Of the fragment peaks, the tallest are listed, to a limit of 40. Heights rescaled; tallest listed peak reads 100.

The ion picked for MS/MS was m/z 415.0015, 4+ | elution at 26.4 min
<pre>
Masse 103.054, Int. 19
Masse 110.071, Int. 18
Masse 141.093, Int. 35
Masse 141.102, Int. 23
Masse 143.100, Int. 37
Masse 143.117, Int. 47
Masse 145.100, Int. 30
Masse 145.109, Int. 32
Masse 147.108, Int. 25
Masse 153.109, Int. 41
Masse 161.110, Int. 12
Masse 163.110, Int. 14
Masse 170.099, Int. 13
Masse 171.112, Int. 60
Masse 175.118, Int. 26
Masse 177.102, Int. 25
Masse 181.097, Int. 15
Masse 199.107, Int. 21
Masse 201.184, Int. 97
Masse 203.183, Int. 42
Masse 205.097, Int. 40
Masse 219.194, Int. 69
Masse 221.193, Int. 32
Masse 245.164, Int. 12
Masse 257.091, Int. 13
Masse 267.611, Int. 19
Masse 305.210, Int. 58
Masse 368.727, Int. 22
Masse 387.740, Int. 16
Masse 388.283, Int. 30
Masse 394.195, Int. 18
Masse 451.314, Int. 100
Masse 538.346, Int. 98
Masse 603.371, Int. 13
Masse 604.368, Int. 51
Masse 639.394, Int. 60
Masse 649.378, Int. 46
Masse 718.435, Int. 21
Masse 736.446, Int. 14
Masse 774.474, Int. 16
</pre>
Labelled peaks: y1 = 451.314; y2 = 538.346; y3 = 639.394; y4 = 736.446; y4++ = 368.727; b2 = 205.097; y4-H2O = 718.435; a2 = 177.102; internal GNK(+304.21) = 604.368; whole tag = 305.210
Putative peptide: FGLGNK(+304.21)PTSK(+304.21)
Certainty: 0.99
Molecular formula: C61[13C]14H125N19[15N]2O20 | Monoisotopic mass: 1655.9820 Da | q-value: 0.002 | Measured neutral mass: 1655.977 Da | Order not shown by the fragments: F1-G2, L3-K6

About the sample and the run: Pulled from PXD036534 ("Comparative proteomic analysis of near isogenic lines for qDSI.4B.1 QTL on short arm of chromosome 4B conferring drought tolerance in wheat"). The sample is from Triticum aestivum. Flag leaf protein extracted in SDS buffer, chloroform/methanol precipitated, trypsin digested, reduced/alkylated (TCEP/MMTS), iTRAQ 8-plex labelled and pooled; high-pH C18 fractionation into 12 fractions; nanoLC C18 on Q Exactive HF, data-dependent MS/MS. Enzyme used for proteolysis: trypsin. Run on Q Exactive HF.